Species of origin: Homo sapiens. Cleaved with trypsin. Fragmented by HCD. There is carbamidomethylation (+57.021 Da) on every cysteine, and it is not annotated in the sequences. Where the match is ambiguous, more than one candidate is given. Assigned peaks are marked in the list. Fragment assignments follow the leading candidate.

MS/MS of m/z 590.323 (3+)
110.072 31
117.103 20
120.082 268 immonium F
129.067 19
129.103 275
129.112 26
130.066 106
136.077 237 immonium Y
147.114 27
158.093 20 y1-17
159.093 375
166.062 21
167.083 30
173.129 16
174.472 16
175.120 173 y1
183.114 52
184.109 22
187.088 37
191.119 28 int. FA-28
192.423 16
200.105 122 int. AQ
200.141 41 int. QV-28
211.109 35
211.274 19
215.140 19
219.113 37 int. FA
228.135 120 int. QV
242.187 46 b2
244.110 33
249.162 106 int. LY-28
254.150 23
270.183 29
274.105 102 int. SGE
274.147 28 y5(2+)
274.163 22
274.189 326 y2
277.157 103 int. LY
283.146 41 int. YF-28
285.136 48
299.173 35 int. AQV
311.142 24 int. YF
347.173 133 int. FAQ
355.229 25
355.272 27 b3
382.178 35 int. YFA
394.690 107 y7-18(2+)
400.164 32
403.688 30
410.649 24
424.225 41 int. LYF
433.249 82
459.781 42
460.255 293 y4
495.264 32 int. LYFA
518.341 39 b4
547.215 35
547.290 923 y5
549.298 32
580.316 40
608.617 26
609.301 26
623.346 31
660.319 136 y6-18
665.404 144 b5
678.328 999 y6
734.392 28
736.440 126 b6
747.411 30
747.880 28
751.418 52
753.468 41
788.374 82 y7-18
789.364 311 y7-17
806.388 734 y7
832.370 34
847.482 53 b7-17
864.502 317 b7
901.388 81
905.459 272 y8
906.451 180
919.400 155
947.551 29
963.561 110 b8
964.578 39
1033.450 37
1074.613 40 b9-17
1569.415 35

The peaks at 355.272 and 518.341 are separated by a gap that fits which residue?
The spacing comes out at 163.069. That corresponds to tyrosine (Y), residue mass 163.063.

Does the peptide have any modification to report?
None.

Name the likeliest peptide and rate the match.
LKLYFAQVQMSGEVR
ID confidence: 0.99
Other contenders: nothing close

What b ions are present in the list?
b2, b3, b4, b5, b6, b7 and b8.